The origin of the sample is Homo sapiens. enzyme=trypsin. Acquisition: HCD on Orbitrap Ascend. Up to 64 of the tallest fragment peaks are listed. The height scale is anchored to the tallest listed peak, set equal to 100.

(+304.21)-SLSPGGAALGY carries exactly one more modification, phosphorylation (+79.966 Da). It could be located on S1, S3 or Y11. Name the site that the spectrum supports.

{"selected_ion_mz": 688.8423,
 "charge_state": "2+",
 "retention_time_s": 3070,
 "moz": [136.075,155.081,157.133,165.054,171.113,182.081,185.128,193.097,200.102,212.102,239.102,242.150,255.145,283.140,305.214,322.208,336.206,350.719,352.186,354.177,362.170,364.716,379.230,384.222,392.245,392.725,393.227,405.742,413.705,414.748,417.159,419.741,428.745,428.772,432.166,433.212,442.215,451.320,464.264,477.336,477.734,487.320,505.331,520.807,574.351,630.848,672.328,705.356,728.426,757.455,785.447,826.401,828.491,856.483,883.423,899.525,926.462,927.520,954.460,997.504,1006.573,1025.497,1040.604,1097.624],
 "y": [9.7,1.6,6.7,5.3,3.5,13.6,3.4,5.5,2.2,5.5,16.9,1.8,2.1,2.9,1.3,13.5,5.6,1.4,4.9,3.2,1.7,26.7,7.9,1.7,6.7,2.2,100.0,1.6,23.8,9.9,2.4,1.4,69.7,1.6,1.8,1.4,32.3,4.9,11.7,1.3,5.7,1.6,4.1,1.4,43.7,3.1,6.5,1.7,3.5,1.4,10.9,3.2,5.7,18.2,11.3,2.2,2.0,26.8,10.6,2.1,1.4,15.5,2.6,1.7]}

The evidence from b1 at 392.245 and b2 at 505.331 fits S3 and not S1. A fit to y1 at 182.081, y2 at 239.102 and b8 at 1025.497 is obtained with S3 and not with Y11. The position is S3, as in (+304.21)-SLS(+79.97)PGGAALGY.

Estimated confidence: 0.99
Peak annotations:
- 136.075: immonium Y
- 182.081: y1
- 200.102: internal GAA
- 212.102: internal PGG
- 239.102: y2
- 242.150: internal ALG
- 283.140: internal PGGA
- 305.214: tag ion
- 352.186: y3
- 354.177: internal PGGAA
- 392.245: b1
- 477.336: a2
- 487.320: b2-18
- 505.331: b2
- 574.351: b3-98
- 672.328: b3
- 705.356: y8
- 728.426: b5-98
- 785.447: b6-98
- 826.401: b5
- 856.483: b7-98
- 883.423: b6
- 926.462: a7
- 927.520: b8-98
- 954.460: b7
- 997.504: a8
- 1025.497: b8
- 1040.604: b9-98
- 1097.624: b10-98